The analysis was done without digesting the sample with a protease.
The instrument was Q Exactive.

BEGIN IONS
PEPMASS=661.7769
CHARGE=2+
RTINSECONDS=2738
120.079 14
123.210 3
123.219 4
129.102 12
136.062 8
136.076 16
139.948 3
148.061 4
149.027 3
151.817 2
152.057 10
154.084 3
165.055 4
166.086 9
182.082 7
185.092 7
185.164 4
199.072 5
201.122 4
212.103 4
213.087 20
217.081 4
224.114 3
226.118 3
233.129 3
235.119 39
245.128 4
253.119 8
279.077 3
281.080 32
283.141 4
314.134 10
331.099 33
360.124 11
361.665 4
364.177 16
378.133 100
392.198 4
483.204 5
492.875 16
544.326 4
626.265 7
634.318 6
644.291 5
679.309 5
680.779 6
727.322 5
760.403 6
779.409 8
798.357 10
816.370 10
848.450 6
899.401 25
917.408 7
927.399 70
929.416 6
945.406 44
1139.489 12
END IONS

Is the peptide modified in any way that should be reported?
Yes. Modification(s): oxidation on M11.

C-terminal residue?
M = methionine.

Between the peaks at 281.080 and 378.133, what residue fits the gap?
The gap amounts to 97.053; the matching residue is proline (P) at residue mass 97.053.

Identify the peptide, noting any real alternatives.
1) HPFFDTAEPDM(ox): 0.99

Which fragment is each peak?
m/z 120.079: imm(F)
m/z 185.092: int. PD-CO
m/z 213.087: int. PD
m/z 217.081: y2-CH4SO
m/z 235.119: b2
m/z 245.128: int. PF
m/z 281.080: y2
m/z 314.134: y3-CH4SO
m/z 360.124: y3-H2O
m/z 364.177: b3-H2O
m/z 378.133: y3
m/z 392.198: int. PFF
m/z 679.309: int. PFFDTA
m/z 727.322: b6-H2O
m/z 798.357: b7-H2O
m/z 816.370: b7
m/z 927.399: b8-H2O
m/z 945.406: b8
m/z 1139.489: b10-H2O

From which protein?
Integrator complex subunit 4 (INTS4, Q96HW7), residues 529 to 539.

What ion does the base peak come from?
Ion: y3. m/z: 378.133. Corresponds to the last 3 residues (PDM), charge 1+.

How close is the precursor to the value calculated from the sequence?
By calculation the m/z is 661.7715, which means an error of +8.1 ppm.